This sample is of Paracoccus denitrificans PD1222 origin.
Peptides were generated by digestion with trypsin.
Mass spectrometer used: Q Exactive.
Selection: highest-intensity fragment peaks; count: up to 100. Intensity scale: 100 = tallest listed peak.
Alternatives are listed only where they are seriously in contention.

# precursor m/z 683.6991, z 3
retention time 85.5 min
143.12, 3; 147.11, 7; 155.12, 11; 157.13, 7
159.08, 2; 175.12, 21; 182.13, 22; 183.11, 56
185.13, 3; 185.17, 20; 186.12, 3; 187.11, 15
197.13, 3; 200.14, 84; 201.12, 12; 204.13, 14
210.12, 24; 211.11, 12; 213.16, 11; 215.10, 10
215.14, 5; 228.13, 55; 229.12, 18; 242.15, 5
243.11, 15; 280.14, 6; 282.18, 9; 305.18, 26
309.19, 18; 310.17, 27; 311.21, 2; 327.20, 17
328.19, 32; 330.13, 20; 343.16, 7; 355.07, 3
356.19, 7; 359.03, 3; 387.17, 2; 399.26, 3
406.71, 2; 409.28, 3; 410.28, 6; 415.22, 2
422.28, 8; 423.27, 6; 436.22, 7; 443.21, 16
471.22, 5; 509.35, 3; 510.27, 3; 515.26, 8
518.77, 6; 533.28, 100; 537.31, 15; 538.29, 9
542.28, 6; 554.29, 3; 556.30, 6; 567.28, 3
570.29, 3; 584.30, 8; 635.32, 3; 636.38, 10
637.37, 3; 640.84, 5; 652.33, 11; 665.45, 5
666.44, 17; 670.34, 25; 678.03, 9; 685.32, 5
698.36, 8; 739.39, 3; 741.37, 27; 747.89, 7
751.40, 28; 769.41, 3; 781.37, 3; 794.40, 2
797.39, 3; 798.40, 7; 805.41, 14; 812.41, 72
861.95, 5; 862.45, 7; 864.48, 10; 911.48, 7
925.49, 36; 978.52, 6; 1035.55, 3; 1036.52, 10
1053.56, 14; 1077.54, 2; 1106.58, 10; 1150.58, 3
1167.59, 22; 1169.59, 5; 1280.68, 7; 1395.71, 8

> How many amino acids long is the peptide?
Number of residues: 19.

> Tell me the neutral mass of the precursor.
2048.075 Da, which is the difference m/z − 1.00728 multiplied by 3.

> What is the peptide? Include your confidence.
QVVLDVDLNQIAAHPMTGK
Conf.: 99%

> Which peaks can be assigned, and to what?
- 147.11: y1
- 157.13: internal IA-CO
- 159.08: internal TG
- 185.13: internal IA
- 185.17: internal VL-CO
- 186.12: y2-H2O
- 187.11: y2-NH3
- 200.14: a2
- 201.12: internal LD-CO
- 204.13: y2
- 210.12: b2-H2O
- 211.11: b2-NH3
- 213.16: internal VL
- 215.10: internal DV
- 228.13: b2
- 229.12: internal LD
- 242.15: internal QI
- 243.11: internal NQ
- 280.14: internal AAH
- 305.18: y3
- 309.19: b3-H2O
- 310.17: b3-NH3
- 327.20: b3
- 328.19: internal VLD
- 330.13: internal DVD
- 343.16: internal DLN
- 356.19: internal LNQ
- 387.17: internal PMTG
- 406.71: y8^2
- 422.28: b4-H2O
- 436.22: y4
- 443.21: internal LDVD
- 471.22: internal DLNQ
- 515.26: y5-H2O
- 518.77: y10-NH3^2
- 533.28: y5
- 537.31: b5-H2O
- 538.29: b5-NH3
- 584.30: y11^2
- 636.38: b6-H2O
- 640.84: y12^2
- 652.33: y6-H2O
- 670.34: y6
- 678.03: precursor-NH3^3
- 698.36: y13^2
- 741.37: y7
- 747.89: y14^2
- 751.40: b7-H2O
- 769.41: b7
- 794.40: y8-H2O
- 805.41: y15^2
- 812.41: y8
- 861.95: y16^2
- 862.45: y16^2 13C
- 864.48: b8-H2O
- 911.48: y17^2
- 925.49: y9
- 978.52: b9-H2O
- 1035.55: y10-H2O
- 1036.52: y10-NH3
- 1053.56: y10
- 1106.58: b10-H2O
- 1150.58: y11-NH3
- 1167.59: y11
- 1280.68: y12
- 1395.71: y13

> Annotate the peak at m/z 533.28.
m/z 533.28 is identified as y5, representing the last 5 residues (PMTGK), charge 1+.

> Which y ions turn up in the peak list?
y1, y2, y3, y4, y5, y6, y7, y8, y9, y10, y11, y12, y13, y14, y15, y16 and y17.